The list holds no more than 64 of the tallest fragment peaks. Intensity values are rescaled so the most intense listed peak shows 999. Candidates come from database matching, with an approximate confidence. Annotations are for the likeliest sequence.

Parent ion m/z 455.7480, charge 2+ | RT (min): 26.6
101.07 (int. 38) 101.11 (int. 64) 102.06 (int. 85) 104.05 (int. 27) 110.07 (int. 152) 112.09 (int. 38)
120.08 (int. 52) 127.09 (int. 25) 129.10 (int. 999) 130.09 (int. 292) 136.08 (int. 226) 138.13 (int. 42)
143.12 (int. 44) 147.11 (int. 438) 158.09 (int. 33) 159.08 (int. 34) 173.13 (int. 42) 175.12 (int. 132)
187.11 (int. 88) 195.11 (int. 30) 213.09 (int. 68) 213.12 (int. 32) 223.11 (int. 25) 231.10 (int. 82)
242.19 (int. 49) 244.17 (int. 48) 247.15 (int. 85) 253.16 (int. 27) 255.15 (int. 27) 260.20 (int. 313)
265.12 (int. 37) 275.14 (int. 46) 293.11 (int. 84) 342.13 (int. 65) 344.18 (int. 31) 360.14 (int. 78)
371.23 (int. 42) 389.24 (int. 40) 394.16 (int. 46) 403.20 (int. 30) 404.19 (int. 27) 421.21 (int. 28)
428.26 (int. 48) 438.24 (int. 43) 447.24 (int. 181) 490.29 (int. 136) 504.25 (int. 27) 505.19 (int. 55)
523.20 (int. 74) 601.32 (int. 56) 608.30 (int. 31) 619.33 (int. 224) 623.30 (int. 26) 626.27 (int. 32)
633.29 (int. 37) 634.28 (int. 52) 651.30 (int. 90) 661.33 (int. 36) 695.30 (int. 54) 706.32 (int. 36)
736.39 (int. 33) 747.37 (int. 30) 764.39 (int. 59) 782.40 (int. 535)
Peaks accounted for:
y1 +K 147.11
y2 +L 260.20
y3 +E 389.24
y4 +T 490.29
y5 +E 619.33
y6 +Y 782.40
b3 +KYE 421.21
b5 +TE 651.30
b6 +L 764.39
y1-H2O 129.10
y1-NH3 130.09
y2-H2O 242.19
y3-H2O 371.23
y5-H2O 601.32
b2-NH3 275.14
b3-H2O 403.20
b3-NH3 404.19
b4-H2O 504.25
b5-H2O 633.29
b5-NH3 634.28
a1 101.11
a5 623.30
a6 736.39
p-NH3^2 447.24
int. ET-H2O 213.09
int. ET 231.10
int. YE-CO 265.12
int. YE 293.11
int. ETE-H2O 342.13
int. TEL 344.18
int. ETE 360.14
int. YET 394.16
int. YETE 523.20
imm E 102.06
imm Y 136.08
Peptide call: KYETELK
ID confidence: near certain
Alternative assignments: -
Formula: C41H67N9O14 | Calculated monoisotopic mass: 909.4807 Da | Precursor error: +0.8 ppm | Share of listed intensity explained: 77% | From protein: Chemosensory protein 5 (692615, Q3LBA3) | Position in protein: 115-121

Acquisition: The sample originates from Bombyx mori. Recorded for this sample: material: whole animal; time: pupa, day 3 post-pupation; stage: pupa. Proteolytic enzyme: trypsin. Acquired on Orbitrap Exploris 480 with HCD.